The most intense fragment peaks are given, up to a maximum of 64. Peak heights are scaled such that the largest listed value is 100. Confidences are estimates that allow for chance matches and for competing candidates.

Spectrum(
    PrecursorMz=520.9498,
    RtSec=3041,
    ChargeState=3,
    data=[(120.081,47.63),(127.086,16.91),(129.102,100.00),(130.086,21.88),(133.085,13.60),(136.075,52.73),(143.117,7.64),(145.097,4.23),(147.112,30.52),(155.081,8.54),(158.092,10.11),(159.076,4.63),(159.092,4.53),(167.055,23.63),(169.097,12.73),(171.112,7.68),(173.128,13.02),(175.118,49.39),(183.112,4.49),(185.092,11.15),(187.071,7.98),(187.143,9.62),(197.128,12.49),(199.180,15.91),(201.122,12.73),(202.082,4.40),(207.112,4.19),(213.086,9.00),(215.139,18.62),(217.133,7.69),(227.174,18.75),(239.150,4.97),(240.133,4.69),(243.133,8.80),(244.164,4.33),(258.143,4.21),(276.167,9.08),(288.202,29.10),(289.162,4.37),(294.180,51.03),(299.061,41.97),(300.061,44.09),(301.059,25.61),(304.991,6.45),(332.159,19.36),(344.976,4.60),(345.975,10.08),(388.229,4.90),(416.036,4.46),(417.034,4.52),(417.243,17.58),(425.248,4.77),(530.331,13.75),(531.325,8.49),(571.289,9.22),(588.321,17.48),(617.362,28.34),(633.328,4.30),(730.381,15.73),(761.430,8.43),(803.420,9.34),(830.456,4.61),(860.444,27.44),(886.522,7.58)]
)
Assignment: KQPAYLGGESLELR (prob. 99%)
Elemental formula: C69H113N19O22
Calculated mass: 1559.8308 Da
Matched intensity: 35%
Cleavages seen: 9 of 13
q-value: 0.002
Source protein: Chromodomain-helicase-DNA-binding protein 2 (Chd2, E9PZM4)
Location: 472-485
Protein's organism: Mus musculus
Neutral mass: 1559.828 Da
Stretches of unproven order: K1-A4, G8-E9
Interpreted peaks:
* 175.118 = y1
* 288.202 = y2
* 417.243 = y3
* 530.331 = y4
* 617.362 = y5
* 803.420 = y7
* 860.444 = y8
* 425.248 = b4
* 588.321 = b5
* 158.092 = y1-17
* 239.150 = b2-18
* 240.133 = b2-17
* 120.081 = b2-18^2
* 169.097 = b3-17^2
* 571.289 = b5-17
* 332.159 = PAY internal
* 136.075 = imm(Y)

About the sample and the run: The biological material was derived from Mus musculus. Sample conditions: material: male germ cells; fraction: fraction 2. The protein sample was treated with trypsin for digestion. Measured on Q Exactive HF (HCD).